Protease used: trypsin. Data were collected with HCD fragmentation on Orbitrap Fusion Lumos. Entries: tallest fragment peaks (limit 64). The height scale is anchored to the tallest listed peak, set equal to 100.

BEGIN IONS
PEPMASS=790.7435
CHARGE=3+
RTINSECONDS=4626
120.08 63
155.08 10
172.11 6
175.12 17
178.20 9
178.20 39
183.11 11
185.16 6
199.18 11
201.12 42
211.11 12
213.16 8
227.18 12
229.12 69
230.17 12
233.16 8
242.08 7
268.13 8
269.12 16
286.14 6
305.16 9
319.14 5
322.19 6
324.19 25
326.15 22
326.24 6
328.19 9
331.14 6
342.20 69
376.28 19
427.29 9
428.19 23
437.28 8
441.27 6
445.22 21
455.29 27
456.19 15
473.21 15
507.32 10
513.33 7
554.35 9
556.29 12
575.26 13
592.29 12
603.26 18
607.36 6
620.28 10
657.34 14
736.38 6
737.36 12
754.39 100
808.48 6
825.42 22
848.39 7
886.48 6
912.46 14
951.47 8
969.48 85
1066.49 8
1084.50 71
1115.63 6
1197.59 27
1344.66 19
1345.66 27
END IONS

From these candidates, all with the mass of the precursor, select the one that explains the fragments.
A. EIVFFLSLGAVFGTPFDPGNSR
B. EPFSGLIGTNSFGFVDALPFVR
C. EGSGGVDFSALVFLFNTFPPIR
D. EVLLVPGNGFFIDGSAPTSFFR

D (EVLLVPGNGFFIDGSAPTSFFR). Series b and y, matched ions: 3 for A, 1 for B, 1 for C and 15 for D.

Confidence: 99%
Fragment matches: y1 at 175.12; y2 at 322.19; y4 at 556.29; y5 at 657.34; y6 at 754.39; y7 at 825.42; y8 at 912.46; y9 at 969.48; y10 at 1084.50; y11 at 1197.59; y12 at 1344.66; b2 at 229.12; b3 at 342.20; b4 at 455.29; b5 at 554.35; y2-NH3 at 305.16; y6-H2O at 736.38; y6-NH3 at 737.36; y9-H2O at 951.47; y10-H2O at 1066.49; b2-H2O at 211.11; b3-H2O at 324.19; b4-H2O at 437.28; a2 at 201.12; a4 at 427.29; int. PG at 155.08; int. VL-CO at 185.16; int. LL-CO at 199.18; int. VL at 213.16; int. LL at 227.18; int. PGN at 269.12; int. IDG at 286.14; int. NGF at 319.14; int. PGNG at 326.15; int. VLL at 326.24; int. PGNGF at 473.21; int. PGNGFF at 620.28; imm F at 120.08; y12 M+1 at 1345.66